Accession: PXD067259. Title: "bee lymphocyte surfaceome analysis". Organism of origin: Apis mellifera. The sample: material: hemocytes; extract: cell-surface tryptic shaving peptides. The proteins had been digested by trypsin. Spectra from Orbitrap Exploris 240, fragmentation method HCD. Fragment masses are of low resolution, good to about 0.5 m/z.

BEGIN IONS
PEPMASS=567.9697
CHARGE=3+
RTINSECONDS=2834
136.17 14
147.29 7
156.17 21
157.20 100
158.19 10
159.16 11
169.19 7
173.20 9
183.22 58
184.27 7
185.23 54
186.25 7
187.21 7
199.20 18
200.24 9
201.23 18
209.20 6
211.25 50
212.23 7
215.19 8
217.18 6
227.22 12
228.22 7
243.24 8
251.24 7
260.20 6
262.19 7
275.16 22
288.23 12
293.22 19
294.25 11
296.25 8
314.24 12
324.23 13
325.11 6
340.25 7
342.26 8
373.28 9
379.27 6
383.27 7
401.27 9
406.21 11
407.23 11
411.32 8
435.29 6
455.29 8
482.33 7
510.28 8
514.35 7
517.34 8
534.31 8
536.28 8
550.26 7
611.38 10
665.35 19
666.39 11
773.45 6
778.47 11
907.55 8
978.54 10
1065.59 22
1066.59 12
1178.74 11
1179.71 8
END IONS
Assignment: ALEPIISAEIMQLHH (prob. 0.99)
Elemental formula: C76H124N20O22S
Precursor mass error: -2.8 ppm
Matched intensity: 46%
Interpreted peaks: y2++ at 147.29, y1+ at 156.17, a2+ at 157.20, b2+ at 185.23, y2-H2O+ at 275.16, y2+ at 293.22, b3-H2O+ at 296.25, b3+ at 314.24, a4+ at 383.27, y3+ at 406.21, b4+ at 411.32, y4-NH3+ at 517.34, y4+ at 534.31, y5+ at 665.35, y5+ isotope at 666.39, y6+ at 778.47, y7+ at 907.55, y8+ at 978.54, y9+ at 1065.59, y9+ isotope at 1066.59, y10+ at 1178.74, y10+ isotope at 1179.71